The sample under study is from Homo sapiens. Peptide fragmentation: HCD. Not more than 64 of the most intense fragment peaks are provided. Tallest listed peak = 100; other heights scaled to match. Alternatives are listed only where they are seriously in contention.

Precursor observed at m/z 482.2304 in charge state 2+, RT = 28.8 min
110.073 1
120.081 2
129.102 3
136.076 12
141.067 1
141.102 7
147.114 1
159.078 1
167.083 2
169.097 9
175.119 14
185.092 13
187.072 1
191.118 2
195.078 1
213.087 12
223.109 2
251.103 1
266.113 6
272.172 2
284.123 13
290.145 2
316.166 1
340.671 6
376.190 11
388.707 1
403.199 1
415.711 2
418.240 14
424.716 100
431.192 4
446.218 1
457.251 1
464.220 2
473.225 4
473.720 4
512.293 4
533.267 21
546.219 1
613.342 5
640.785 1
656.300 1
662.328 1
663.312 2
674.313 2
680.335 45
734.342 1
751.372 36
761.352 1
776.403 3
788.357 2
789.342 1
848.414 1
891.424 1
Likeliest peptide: DPAFDKDR
Probability: 99%
Could also be: none
Theoretical neutral mass: 962.4458 Da
Precursor mass error: +0.5 ppm
Cleavages seen: 7 of 7
Source protein: Mitochondrial import inner membrane translocase subunit TIM44 (TIMM44, O43615)
Organism: Homo sapiens
Measured neutral mass: 962.446 Da
Fragment annotation: 120.081: Imm-F | 141.102: internal PA-CO | 169.097: internal PA | 175.119: y1 | 185.092: a2 | 195.078: b2-H2O | 213.087: b2 | 266.113: b3-H2O | 284.123: b3 | 290.145: y2 | 316.166: internal PAF | 340.671: y5++ | 376.190: y6++ | 403.199: a4 | 415.711: y7-H2O++ | 418.240: y3 | 424.716: y7++ | 431.192: b4 | 473.225: precursor-H2O++ | 473.720: precursor-NH3++ | 533.267: y4 | 546.219: b5 | 656.300: b6-H2O | 662.328: y5-H2O | 663.312: y5-NH3 | 674.313: b6 | 680.335: y5 | 734.342: y6-NH3 | 751.372: y6 | 789.342: b7